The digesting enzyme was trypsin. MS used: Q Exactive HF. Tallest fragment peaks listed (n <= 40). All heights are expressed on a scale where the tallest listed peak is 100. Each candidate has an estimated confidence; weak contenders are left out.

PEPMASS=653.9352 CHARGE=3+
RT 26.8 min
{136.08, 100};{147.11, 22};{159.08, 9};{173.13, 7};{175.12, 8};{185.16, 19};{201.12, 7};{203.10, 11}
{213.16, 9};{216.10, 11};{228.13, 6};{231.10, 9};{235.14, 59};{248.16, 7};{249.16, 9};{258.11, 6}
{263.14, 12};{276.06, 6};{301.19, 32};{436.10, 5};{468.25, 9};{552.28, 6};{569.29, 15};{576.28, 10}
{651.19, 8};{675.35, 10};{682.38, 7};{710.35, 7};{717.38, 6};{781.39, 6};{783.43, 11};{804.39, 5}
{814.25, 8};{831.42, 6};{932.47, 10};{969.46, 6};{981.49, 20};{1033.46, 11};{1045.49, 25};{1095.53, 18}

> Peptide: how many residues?
It contains 16 residues.

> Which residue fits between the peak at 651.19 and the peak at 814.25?
The spacing of 163.06 matches tyrosine (Y), whose residue mass is 163.06.

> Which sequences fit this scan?
SQC[+57.0215]DC[+57.0215]YINDEVM[+15.9949]QPGK
Assignment confidence: 99%
Alternatives: none found

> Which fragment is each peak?
136.08 = Y immonium; 147.11 = y1; 216.10 = b2; 301.19 = y3; 436.10 = internal-C[+57.0215]DC[+57.0215]; 576.28 = y5; 651.19 = b5; 675.35 = y6; 804.39 = y7; 814.25 = b6; 969.46 = y9-CH4SO; 1033.46 = y9

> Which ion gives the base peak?
Identity of m/z 136.08: Y immonium - the immonium ion of tyrosine.

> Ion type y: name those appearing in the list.
y1, y3, y5, y6, y7 and y9.

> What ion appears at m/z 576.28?
That's y5 at m/z 576.28, in other words the last 5 residues (MQPGK), charge 1+.

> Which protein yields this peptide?
VWFD domain-containing protein (A0A8C2NQE2), residues 612 to 627.